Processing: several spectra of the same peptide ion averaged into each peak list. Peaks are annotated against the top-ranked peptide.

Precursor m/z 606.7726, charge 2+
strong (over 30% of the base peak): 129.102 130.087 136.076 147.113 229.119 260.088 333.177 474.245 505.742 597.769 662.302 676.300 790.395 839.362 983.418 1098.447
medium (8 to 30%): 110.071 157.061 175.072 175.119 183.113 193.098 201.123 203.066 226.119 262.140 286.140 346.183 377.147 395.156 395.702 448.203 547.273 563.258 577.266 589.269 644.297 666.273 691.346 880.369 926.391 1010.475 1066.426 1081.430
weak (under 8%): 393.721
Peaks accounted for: 129.102 y1-H2O+, 505.742 y9++, 136.076 imm. Y, 147.113 y1+, 333.177 y3+, 790.395 y7+, 662.302 y6+, 260.088 b3+, 130.087 y1-NH3+, 597.769 precursor-H2O++, 262.140 y2+, 203.066 b2+, 547.273 y5+, 563.258 y10++, 880.369 b8+, 666.273 b6+, 448.203 y4+, 1066.426 b10+, 1010.475 y9+, 286.140 int(VDA), 395.702 y7++, 175.072 a2+
Ranked matches: {"SDGYKDVDADK": 0.99}
Modified residues: none
Molecular formula: C50H77N13O22
Theoretical neutral mass: 1211.5306 Da
Share of listed intensity explained: 59%
Cleavages seen: 10 of 10
Order not fixed by the main ion series: none

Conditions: Derived from Escherichia coli. Ion dissociation was performed by HCD.